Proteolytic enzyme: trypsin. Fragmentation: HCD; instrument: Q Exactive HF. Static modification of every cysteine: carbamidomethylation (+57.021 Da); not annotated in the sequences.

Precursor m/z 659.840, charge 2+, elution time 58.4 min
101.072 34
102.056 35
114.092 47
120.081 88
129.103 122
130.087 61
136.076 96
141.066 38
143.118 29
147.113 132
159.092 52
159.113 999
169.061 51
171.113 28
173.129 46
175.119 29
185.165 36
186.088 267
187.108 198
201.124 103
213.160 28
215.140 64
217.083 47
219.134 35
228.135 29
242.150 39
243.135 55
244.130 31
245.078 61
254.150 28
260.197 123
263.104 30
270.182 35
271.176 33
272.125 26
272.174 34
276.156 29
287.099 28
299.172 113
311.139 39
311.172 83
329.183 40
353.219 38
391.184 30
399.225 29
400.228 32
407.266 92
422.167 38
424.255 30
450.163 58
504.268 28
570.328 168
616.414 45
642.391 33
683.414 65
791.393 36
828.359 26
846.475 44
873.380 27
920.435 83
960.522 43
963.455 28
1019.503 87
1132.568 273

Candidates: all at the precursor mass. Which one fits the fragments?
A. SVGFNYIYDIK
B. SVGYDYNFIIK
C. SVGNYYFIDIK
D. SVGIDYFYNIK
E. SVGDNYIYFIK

E, sequence SVGDNYIYFIK.

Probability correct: 99%
Explained peaks:
m/z 120.08: immonium F
m/z 129.10: y1-H2O
m/z 130.09: y1-NH3
m/z 136.08: immonium Y
m/z 147.11: y1
m/z 159.11: a2
m/z 187.11: b2
m/z 244.13: b3
m/z 260.20: y2
m/z 272.13: int VGD
m/z 287.10: int GDN
m/z 311.14: int YF
m/z 407.27: y3
m/z 450.16: int GDNY
m/z 570.33: y4
m/z 683.41: y5
m/z 846.48: y6
m/z 960.52: y7
m/z 1132.57: y9